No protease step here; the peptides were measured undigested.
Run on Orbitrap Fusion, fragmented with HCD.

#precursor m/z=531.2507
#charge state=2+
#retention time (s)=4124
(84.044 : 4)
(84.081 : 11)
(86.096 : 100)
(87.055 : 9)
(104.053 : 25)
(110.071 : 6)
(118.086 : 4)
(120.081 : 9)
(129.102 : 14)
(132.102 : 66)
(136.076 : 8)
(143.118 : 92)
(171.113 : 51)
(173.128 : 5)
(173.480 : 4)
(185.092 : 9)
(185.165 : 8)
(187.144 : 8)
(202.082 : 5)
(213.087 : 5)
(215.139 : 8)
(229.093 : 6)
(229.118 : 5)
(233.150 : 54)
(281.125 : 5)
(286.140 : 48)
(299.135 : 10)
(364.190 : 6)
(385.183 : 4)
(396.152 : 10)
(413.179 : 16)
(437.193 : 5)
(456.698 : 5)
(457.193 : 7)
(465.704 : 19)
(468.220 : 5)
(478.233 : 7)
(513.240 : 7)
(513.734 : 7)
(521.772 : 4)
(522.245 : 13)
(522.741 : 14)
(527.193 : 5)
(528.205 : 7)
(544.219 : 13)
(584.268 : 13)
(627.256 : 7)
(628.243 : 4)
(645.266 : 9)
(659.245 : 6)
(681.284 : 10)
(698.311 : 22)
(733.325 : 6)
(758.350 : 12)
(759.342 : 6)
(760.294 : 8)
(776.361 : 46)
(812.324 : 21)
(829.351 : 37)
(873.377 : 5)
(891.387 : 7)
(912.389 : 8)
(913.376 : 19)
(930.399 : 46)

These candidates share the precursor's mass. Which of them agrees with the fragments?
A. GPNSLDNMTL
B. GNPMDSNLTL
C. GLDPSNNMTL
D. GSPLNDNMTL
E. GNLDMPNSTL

C. The b and y ions that match come to 8 for A, 4 for B, 12 for C, 8 for D and 4 for E.

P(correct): 99%
Explained peaks: {"y1 +L": 132.102, "y2 +T": 233.150, "y3 +M": 364.190, "y4 +N": 478.233, "y7 +PSN": 776.361, "y8 +D": 891.387, "b2 +GL": 171.113, "b3 +D": 286.140, "b6 +PSN": 584.268, "b7 +N": 698.311, "b8 +M": 829.351, "b9 +T": 930.399, "y2-H2O": 215.139, "y7-H2O": 758.350, "y8-H2O": 873.377, "b7-NH3": 681.284, "b8-NH3": 812.324, "b9-H2O": 912.389, "b9-NH3": 913.376, "a2": 143.118, "parent-H2O 2+": 522.245, "parent-NH3 2+": 522.741, "internal PS": 185.092, "internal SN": 202.082, "internal DP": 213.087, "internal NN": 229.093, "internal LD": 229.118, "internal PSN-H2O": 281.125, "internal PSN": 299.135, "internal PSNN": 413.179, "internal PSNNM": 544.219, "internal PSNNMT": 645.266, "imm(L/I)": 86.096, "imm(N)": 87.055, "imm(M)": 104.053}